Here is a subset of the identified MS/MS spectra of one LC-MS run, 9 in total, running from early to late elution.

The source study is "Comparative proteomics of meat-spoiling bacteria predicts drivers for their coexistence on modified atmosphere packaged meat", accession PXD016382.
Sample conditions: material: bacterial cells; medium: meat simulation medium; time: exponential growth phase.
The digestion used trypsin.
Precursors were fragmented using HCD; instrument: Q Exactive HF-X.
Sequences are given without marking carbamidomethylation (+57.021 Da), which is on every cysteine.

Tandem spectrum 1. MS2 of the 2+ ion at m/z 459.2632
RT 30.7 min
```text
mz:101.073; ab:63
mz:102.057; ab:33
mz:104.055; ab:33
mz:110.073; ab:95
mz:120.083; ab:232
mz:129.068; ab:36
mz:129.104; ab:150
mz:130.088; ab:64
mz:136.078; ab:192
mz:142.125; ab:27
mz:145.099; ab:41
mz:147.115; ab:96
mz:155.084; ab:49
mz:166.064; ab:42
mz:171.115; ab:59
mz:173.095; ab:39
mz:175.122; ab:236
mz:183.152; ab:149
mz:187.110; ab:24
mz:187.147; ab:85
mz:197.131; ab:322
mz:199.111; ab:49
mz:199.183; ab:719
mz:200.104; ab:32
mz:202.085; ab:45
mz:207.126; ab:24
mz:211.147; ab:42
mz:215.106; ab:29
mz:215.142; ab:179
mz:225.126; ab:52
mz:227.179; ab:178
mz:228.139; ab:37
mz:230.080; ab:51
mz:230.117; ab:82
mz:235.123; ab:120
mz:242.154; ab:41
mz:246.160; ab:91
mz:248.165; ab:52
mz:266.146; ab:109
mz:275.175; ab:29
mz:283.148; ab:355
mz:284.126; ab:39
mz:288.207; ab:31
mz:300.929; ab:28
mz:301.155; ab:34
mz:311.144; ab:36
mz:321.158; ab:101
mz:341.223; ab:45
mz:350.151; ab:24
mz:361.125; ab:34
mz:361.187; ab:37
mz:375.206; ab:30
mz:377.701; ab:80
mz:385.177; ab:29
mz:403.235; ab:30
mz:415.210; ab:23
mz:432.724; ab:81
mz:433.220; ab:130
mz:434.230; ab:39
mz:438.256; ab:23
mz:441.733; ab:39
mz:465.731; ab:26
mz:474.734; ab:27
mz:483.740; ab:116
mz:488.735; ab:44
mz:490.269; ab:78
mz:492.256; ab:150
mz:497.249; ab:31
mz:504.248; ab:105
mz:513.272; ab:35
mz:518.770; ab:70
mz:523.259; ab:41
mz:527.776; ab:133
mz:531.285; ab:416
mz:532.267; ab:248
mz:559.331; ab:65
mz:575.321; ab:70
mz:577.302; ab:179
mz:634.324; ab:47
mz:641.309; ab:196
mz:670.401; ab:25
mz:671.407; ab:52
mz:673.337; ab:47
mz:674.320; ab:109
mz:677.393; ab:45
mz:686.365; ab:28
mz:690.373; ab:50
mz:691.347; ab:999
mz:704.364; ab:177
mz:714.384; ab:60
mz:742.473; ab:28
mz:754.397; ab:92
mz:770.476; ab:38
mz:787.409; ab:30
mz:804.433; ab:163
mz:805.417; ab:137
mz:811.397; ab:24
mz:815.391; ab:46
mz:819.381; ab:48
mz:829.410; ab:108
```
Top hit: IINSSIDR [99%]
Precursor mass error: +15.3 ppm | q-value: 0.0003 | Protein's organism: Brochothrix thermosphacta | Precursor neutral mass: 916.512 Da
Annotated peaks: 175.122 (y1); 403.235 (y3); 490.269 (y4); 577.302 (y5); 691.347 (y6); 804.433 (y7); 227.179 (b2); 341.223 (b3); 673.337 (y6-H2O); 674.320 (y6-NH3); 787.409 (y7-NH3); 199.183 (a2)
Looks chimeric with: NDMVVGER (2+), giving 230.080 (b2); 361.125 (b3); 361.187 (y3); 559.331 (y5); 690.373 (y6)

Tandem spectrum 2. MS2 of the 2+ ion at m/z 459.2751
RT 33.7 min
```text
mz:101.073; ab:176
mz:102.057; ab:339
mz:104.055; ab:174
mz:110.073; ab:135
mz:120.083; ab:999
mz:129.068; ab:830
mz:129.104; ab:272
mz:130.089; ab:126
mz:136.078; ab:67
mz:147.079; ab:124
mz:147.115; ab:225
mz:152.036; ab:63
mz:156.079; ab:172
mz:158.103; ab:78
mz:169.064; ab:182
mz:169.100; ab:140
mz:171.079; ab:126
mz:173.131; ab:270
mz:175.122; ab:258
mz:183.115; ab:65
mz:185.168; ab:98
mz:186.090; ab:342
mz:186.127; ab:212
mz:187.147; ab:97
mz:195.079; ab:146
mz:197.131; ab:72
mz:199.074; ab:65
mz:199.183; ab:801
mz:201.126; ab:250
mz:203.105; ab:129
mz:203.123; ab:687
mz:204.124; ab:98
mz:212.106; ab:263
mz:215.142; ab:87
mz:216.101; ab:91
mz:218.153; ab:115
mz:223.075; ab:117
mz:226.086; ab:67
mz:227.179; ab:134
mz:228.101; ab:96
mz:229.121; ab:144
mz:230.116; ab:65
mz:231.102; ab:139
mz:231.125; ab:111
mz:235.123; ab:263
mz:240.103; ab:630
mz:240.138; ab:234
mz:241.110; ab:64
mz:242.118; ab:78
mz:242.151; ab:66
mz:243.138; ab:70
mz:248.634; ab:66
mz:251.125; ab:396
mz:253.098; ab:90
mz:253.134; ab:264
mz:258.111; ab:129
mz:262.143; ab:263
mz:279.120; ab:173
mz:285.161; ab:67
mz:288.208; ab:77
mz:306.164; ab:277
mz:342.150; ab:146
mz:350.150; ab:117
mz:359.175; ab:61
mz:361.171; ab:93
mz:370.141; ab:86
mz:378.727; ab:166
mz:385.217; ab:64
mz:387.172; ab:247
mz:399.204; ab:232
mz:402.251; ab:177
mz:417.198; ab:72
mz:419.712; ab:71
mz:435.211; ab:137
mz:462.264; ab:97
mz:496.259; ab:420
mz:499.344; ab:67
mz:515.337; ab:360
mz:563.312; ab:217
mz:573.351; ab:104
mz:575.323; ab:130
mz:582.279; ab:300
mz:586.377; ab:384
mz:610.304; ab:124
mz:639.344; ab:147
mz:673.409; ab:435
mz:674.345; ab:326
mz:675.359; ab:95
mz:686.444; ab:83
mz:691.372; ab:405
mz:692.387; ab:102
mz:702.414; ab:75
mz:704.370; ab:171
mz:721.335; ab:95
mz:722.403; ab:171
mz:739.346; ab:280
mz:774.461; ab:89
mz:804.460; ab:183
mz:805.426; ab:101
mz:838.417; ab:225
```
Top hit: IIQTSLDK [90%]
Precursor mass error: +13.8 ppm | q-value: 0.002 | Precursor neutral mass: 916.536 Da
Annotated peaks: 147.115 (y1); 262.143 (y2); 462.264 (y4); 563.312 (y5); 691.372 (y6); 804.460 (y7); 227.179 (b2); 129.104 (y1-H2O); 130.089 (y1-NH3); 674.345 (y6-NH3); 199.183 (a2); 101.073 (immonium Q)

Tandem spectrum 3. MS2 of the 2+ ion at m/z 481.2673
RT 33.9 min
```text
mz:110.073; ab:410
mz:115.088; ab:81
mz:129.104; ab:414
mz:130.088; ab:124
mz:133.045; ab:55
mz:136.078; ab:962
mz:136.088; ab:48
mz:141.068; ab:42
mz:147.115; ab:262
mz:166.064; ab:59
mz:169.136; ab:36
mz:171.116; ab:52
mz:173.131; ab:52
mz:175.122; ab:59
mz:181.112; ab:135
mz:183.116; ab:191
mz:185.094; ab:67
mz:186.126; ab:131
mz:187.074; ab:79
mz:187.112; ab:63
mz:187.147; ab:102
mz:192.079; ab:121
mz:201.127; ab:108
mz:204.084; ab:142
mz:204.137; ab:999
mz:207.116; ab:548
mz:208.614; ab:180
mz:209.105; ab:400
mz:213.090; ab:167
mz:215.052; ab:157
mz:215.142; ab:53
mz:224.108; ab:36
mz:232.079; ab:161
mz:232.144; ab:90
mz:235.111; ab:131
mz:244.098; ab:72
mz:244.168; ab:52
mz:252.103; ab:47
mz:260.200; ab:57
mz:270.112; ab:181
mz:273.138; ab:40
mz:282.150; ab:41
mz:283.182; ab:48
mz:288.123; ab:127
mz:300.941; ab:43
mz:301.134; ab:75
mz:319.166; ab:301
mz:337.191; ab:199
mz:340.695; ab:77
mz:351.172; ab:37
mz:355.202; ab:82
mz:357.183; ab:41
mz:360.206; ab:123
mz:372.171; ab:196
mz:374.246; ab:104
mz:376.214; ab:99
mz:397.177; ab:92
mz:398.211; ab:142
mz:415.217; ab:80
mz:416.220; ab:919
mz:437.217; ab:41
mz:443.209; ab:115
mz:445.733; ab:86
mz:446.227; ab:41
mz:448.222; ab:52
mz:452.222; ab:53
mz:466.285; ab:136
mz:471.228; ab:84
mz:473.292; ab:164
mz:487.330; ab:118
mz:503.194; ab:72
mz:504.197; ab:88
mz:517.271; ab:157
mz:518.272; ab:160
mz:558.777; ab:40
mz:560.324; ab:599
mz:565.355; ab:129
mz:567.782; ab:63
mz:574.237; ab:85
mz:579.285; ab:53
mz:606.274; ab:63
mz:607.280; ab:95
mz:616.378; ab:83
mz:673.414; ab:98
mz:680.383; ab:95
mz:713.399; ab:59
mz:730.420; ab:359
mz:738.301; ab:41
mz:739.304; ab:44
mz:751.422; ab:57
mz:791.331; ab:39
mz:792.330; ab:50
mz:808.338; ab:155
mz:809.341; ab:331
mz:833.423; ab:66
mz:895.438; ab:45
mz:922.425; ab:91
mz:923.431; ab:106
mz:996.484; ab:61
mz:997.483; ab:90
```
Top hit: [Gln->pyro-Glu]-QVADVYRK [99%]
Precursor mass error: +17.8 ppm | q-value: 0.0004 | Protein's organism: Brochothrix thermosphacta | Precursor neutral mass: 960.520 Da
Annotated peaks: 147.115 (y1); 466.285 (y3); 565.355 (y4); 283.182 (y4^2+); 680.383 (y5); 340.695 (y5^2+); 751.422 (y6); 376.214 (y6^2+); 282.150 (b3); 397.177 (b4); 129.104 (y1-H2O); 130.088 (y1-NH3); 183.116 (a2); 136.078 (immonium Y)
Looks chimeric with: AYAHYSDLTPDGK (3+), giving 204.137 (y2); 235.111 (b2); 319.166 (y3); 416.220 (y4); 443.209 (b4); 517.271 (y5); 606.274 (b5); 808.338 (b7)

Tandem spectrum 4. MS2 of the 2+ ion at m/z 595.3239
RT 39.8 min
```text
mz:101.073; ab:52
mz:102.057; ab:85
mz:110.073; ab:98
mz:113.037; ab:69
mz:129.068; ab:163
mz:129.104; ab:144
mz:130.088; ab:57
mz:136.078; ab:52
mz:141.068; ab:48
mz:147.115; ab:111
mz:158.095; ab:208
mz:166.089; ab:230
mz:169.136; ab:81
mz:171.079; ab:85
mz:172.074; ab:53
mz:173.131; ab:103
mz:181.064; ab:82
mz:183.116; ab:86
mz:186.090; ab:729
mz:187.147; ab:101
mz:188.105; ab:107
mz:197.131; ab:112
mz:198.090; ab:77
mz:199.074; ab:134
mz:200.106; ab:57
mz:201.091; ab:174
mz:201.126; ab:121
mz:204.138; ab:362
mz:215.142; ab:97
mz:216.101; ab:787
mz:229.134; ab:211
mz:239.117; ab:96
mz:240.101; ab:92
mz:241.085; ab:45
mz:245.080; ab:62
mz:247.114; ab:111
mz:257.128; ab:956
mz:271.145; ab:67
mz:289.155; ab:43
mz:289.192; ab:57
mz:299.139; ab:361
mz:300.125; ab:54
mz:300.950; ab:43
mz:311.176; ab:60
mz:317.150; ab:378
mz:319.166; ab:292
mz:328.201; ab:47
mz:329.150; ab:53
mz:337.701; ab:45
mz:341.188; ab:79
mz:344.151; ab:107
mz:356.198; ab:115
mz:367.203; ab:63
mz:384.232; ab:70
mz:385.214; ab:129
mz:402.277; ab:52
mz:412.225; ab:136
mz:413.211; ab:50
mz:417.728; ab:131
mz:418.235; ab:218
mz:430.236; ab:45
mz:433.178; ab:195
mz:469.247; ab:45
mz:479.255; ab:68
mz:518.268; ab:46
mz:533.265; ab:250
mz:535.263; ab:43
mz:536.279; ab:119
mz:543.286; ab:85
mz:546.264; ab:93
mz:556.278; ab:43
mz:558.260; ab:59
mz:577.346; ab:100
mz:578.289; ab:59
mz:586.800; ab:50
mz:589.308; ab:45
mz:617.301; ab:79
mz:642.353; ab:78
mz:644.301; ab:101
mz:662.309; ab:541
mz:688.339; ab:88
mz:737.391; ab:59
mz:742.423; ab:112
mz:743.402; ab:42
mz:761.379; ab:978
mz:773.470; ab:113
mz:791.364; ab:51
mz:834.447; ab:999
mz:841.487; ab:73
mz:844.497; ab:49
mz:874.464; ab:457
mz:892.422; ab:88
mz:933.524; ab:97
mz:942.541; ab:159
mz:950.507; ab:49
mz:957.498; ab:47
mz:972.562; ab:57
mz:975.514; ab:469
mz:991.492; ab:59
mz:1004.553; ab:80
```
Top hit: NAAVPGYDIAAK [99%]
Precursor mass error: +16.3 ppm | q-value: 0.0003 | Precursor neutral mass: 1188.633 Da
Annotated peaks: 147.115 (y1); 289.192 (y3); 402.277 (y4); 737.391 (y7); 834.447 (y8); 417.728 (y8^2+); 933.524 (y9); 1004.553 (y10); 186.090 (b2); 257.128 (b3); 356.198 (b4); 129.104 (y1-H2O); 130.088 (y1-NH3); 201.126 (y2-NH3); 239.117 (b3-H2O); 240.101 (b3-NH3); 158.095 (a2); 229.134 (a3); 328.201 (a4); 433.178 (int. PGYD); 546.264 (int. PGYDI); 617.301 (int. PGYDIA); 136.078 (immonium Y)

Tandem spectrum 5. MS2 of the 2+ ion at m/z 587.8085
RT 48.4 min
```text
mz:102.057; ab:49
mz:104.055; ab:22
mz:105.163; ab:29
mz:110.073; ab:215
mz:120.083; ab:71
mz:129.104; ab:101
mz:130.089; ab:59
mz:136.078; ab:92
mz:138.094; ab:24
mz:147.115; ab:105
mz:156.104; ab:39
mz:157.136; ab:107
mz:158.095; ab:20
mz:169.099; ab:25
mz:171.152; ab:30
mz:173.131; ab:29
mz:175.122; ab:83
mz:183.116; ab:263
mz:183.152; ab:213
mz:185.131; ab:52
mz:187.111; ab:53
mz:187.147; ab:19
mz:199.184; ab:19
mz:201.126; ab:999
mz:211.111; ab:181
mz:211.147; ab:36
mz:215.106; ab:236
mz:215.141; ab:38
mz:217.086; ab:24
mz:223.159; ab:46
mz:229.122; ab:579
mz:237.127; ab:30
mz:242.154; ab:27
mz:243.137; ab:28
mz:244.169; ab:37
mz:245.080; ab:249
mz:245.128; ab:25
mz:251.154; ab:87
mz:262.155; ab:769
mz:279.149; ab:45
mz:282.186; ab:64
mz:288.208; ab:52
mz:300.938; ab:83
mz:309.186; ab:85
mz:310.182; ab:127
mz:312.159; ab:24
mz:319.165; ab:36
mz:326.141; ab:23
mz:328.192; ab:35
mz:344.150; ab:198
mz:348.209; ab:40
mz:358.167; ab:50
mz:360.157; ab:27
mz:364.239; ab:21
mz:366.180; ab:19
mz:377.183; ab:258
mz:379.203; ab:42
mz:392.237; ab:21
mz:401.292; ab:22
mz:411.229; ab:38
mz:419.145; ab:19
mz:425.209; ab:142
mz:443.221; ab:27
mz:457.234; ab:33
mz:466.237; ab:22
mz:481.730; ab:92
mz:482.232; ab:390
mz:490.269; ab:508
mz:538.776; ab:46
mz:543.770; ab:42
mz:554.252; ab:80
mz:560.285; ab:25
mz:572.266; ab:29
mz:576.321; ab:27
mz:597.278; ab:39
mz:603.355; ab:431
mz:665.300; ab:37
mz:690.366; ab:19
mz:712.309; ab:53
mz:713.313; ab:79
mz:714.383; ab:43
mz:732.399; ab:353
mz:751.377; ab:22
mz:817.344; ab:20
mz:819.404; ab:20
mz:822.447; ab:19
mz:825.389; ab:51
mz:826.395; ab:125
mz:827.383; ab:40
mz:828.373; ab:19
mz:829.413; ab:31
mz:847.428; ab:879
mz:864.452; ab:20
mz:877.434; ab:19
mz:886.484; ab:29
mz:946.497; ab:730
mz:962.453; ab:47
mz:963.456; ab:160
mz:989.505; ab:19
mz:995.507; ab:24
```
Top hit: EVVDEILDSR [99%]
Precursor mass error: +12.5 ppm | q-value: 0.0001 | Protein's organism: Brochothrix thermosphacta | Precursor neutral mass: 1173.602 Da
Annotated peaks: 175.122 (y1); 262.155 (y2); 377.183 (y3); 490.269 (y4); 603.355 (y5); 732.399 (y6); 847.428 (y7); 946.497 (y8); 229.122 (b2); 328.192 (b3); 443.221 (b4); 572.266 (b5); 158.095 (y1-NH3); 245.128 (y2-NH3); 360.157 (y3-NH3); 714.383 (y6-H2O); 829.413 (y7-H2O); 211.111 (b2-H2O); 310.182 (b3-H2O); 425.209 (b4-H2O); 554.252 (b5-H2O); 102.057 (a1); 201.126 (a2); 187.111 (int. VD-CO); 215.106 (int. VD); 215.141 (int. EI-CO); 217.086 (int. DE-CO); 243.137 (int. EI); 245.080 (int. DE); 326.141 (int. VDE-H2O); 344.150 (int. VDE); 358.167 (int. DEI); 457.234 (int. VDEI)

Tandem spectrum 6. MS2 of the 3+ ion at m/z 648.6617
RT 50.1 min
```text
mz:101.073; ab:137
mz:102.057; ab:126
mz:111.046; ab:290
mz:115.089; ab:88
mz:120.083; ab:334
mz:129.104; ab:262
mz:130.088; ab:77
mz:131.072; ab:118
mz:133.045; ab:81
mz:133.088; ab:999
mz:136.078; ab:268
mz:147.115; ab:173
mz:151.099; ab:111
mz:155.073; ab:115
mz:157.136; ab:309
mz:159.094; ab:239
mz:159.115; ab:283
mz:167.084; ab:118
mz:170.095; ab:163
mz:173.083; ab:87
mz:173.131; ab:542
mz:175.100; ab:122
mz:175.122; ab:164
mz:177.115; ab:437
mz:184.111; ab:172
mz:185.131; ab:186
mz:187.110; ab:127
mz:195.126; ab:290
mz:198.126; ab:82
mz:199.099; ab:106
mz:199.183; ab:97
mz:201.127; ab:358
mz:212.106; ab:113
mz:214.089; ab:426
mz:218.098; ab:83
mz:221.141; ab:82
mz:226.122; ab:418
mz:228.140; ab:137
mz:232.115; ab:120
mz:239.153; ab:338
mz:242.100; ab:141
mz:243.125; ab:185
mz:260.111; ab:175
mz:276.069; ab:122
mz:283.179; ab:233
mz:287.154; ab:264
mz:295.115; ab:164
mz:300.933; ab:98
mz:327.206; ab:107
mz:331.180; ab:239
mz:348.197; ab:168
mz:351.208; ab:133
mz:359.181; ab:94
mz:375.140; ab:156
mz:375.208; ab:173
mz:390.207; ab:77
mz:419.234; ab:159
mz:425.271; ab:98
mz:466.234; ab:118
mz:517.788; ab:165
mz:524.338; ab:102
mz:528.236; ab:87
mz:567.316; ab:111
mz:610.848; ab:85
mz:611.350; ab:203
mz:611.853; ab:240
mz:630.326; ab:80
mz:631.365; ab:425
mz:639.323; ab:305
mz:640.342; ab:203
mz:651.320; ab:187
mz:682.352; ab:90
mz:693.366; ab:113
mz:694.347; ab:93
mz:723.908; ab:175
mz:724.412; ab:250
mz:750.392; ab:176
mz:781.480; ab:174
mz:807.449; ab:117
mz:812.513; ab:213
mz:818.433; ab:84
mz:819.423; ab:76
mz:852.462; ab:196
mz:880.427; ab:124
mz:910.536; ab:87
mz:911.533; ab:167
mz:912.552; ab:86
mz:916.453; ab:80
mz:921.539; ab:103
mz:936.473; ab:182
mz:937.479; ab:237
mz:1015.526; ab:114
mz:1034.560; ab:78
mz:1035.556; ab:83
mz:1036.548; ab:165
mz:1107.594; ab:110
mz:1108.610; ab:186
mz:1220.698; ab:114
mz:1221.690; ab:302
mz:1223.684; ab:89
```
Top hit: LACDVLEQYGIDYEKK [90%]
Precursor mass error: +14.7 ppm | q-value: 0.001 | Protein's organism: Brochothrix thermosphacta | Precursor neutral mass: 1942.963 Da
Annotated peaks: 147.115 (y1); 682.352 (y5); 852.462 (y7); 1015.526 (y8); 693.366 (y11^2+); 880.427 (y14^2+); 185.131 (b2); 129.104 (y1-H2O); 130.088 (y1-NH3); 157.136 (a2); 101.073 (immonium Q); 102.057 (immonium E); 133.045 (immonium C(cam)); 136.078 (immonium Y)

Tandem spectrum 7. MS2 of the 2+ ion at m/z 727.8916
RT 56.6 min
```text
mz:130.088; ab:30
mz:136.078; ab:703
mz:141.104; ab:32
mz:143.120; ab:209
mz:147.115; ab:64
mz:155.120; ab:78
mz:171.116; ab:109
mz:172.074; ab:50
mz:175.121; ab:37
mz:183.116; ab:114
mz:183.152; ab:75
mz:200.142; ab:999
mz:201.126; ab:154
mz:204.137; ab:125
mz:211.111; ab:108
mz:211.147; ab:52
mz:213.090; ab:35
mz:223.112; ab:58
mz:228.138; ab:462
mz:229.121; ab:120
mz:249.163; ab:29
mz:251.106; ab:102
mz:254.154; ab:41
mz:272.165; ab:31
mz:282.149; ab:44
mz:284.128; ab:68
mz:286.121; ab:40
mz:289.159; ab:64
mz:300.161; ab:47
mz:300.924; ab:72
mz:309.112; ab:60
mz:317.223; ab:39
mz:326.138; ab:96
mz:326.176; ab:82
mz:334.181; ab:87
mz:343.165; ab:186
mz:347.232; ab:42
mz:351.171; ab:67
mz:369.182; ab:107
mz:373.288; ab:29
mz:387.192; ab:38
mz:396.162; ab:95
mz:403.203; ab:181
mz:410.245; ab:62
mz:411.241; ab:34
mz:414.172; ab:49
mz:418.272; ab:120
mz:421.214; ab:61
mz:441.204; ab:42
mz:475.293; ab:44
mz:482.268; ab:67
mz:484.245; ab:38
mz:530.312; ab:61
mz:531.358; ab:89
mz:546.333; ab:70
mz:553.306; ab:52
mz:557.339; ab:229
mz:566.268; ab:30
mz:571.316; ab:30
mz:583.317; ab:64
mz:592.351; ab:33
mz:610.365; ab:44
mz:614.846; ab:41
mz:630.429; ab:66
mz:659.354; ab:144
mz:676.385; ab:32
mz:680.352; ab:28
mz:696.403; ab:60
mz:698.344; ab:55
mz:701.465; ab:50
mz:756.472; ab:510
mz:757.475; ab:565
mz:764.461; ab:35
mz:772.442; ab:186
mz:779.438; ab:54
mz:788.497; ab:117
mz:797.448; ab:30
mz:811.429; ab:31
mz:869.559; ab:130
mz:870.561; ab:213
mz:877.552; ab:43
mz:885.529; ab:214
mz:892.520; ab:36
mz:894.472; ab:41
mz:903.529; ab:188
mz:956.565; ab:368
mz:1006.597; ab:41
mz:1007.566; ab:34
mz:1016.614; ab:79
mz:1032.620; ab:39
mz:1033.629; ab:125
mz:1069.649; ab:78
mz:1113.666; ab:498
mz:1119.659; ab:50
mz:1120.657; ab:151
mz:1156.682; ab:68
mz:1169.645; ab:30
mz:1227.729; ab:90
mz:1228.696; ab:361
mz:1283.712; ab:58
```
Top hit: NGNYELYEVLIK [90%]
Precursor mass error: +16.0 ppm | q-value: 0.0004 | Precursor neutral mass: 1453.769 Da
Annotated peaks: 147.115 (y1); 373.288 (y3); 764.461 (y6); 877.552 (y7); 1006.597 (y8); 1283.712 (y10); 172.074 (b2); 286.121 (b3); 130.088 (y1-NH3); 136.078 (immonium Y)
Looks chimeric with: NIDPLDSAVITIGK (2+), giving 204.137 (y2); 228.138 (b2); 317.223 (y3); 343.165 (b3); 418.272 (y4); 531.358 (y5); 553.306 (b5); 630.429 (y6); 701.465 (y7); 788.497 (y8); 903.529 (y9); 1016.614 (y10); 1113.666 (y11); 1228.696 (y12)

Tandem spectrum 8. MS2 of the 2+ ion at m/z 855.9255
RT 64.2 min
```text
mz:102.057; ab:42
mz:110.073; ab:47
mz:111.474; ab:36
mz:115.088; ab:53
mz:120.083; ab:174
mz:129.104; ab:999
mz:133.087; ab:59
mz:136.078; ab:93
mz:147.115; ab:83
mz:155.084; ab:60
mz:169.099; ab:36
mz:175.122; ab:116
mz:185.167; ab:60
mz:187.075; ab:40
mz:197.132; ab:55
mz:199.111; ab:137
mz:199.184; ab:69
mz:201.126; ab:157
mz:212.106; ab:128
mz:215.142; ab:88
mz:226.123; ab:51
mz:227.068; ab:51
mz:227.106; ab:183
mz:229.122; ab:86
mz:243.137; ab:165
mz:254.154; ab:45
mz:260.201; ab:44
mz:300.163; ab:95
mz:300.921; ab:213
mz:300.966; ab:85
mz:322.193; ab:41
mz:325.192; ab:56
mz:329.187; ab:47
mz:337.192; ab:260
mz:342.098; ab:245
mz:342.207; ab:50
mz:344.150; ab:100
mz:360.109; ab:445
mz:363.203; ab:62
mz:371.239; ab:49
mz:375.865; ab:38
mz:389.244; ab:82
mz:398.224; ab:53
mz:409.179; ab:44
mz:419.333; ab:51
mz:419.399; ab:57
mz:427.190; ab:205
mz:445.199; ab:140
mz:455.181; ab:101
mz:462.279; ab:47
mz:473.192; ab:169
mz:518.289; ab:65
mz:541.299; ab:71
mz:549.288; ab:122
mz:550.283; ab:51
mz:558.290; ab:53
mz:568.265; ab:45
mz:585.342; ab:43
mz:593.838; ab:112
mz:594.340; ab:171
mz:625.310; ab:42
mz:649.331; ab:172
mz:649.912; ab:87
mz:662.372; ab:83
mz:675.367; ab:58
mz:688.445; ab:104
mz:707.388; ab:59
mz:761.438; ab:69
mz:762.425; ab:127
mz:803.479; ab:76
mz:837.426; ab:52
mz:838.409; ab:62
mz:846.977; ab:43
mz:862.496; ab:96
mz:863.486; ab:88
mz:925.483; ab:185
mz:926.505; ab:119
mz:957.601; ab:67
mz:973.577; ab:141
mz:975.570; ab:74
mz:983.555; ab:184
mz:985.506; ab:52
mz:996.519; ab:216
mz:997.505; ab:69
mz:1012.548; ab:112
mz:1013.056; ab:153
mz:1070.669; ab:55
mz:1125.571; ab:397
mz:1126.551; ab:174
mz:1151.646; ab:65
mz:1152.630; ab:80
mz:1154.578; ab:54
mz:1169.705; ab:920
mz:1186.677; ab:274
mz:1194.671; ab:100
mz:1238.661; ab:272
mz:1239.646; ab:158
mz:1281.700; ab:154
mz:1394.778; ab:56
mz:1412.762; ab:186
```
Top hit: EDDIIEAYIMEEIK [99%]
Precursor mass error: +17.2 ppm | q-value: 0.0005 | Protein's organism: Brochothrix thermosphacta | Precursor neutral mass: 1709.836 Da
Annotated peaks: 147.115 (y1); 260.201 (y2); 389.244 (y3); 518.289 (y4); 649.331 (y5); 762.425 (y6); 925.483 (y7); 996.519 (y8); 1125.571 (y9); 1238.661 (y10); 360.109 (b3); 473.192 (b4); 129.104 (y1-H2O); 227.068 (b2-H2O); 342.098 (b3-H2O); 455.181 (b4-H2O); 568.265 (b5-H2O); 102.057 (a1); 445.199 (a4); 342.207 (int. DII); 344.150 (int. DDI); 136.078 (immonium Y)

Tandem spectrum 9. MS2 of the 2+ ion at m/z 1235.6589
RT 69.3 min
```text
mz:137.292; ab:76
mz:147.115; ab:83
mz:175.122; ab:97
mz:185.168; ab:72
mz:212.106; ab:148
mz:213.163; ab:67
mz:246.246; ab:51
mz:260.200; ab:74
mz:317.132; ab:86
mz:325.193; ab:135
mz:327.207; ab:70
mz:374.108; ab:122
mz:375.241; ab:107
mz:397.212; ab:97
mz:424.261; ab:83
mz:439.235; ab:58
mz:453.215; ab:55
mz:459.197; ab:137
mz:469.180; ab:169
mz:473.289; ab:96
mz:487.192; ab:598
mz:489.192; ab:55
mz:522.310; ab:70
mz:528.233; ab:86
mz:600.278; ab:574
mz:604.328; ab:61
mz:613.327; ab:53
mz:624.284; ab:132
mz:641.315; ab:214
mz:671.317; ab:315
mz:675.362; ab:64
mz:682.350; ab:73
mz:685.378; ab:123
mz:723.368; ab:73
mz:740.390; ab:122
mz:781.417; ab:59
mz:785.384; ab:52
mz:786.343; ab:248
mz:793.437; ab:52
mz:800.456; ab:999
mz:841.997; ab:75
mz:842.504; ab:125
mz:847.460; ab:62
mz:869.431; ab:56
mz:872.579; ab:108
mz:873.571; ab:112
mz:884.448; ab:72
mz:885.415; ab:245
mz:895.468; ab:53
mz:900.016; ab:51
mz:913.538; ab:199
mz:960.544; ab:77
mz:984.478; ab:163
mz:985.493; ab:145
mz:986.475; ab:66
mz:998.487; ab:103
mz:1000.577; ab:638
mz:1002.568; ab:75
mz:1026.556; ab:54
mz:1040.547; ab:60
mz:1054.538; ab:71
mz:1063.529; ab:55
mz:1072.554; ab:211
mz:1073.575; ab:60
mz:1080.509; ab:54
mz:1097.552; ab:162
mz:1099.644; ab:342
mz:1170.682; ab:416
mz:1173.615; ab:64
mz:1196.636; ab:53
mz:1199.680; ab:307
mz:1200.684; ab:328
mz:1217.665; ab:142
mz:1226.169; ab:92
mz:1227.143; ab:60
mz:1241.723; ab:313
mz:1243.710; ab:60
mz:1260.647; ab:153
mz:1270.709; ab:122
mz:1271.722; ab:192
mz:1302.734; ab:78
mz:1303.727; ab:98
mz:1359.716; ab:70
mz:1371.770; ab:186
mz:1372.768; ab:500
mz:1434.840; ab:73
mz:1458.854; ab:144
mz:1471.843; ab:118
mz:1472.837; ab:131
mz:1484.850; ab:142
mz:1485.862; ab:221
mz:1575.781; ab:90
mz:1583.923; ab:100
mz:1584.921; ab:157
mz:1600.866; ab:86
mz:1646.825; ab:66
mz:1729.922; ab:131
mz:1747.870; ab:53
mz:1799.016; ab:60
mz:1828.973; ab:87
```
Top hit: VINPGLETASEVSM[Oxidation]LLDYFSLR [90%]
Precursor mass error: +23.1 ppm | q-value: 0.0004 | Precursor neutral mass: 2469.303 Da
Annotated peaks: 175.122 (y1); 375.241 (y3); 522.310 (y4); 685.378 (y5); 1173.615 (y9); 1260.647 (y10); 1359.716 (y11); 1575.781 (y13); 1646.825 (y14); 1747.870 (y15); 1072.554 (y19^2+); 213.163 (b2); 327.207 (b3); 424.261 (b4); 1040.547 (y19-CH4SO^2+); 185.168 (a2); 1227.143 (prec-NH3^2+)